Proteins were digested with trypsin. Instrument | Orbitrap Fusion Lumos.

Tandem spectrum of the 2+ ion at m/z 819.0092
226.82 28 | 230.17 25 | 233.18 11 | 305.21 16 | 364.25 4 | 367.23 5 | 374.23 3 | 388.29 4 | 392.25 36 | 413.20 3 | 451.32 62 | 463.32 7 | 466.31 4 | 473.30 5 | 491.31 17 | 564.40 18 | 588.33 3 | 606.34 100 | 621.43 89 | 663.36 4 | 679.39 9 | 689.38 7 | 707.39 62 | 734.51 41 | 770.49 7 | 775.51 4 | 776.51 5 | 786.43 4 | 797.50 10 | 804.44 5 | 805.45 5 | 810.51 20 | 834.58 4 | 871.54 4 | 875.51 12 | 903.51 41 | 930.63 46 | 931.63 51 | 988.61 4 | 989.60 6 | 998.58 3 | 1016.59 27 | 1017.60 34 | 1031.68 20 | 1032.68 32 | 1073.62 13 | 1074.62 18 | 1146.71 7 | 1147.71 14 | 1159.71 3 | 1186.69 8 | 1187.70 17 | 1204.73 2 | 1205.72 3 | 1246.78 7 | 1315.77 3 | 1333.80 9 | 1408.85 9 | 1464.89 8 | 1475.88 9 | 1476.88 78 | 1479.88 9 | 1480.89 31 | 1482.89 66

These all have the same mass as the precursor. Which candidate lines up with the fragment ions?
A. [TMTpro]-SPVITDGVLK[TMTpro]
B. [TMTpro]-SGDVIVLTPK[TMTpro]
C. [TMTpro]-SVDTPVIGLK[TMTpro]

[TMTpro]-SVDTPVIGLK[TMTpro], choice C.

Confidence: secure
Annotated peaks: 451.32 y1; 564.40 y2; 621.43 y3; 734.51 y4; 930.63 y6; 1031.68 y7; 1146.71 y8; 392.25 b1; 491.31 b2; 606.34 b3; 707.39 b4; 804.44 b5; 903.51 b6; 1016.59 b7; 1073.62 b8; 1186.69 b9; 473.30 b2-H2O; 588.33 b3-H2O; 689.38 b4-H2O; 786.43 b5-H2O; 998.58 b7-H2O; 364.25 a1; 463.32 a2; 679.39 a4; 875.51 a6; 367.23 internal PVIG; 413.20 internal VDTP; 305.21 cleaved tag; 805.45 b5 M+1; 931.63 y6 M+1; 1017.60 b7 M+1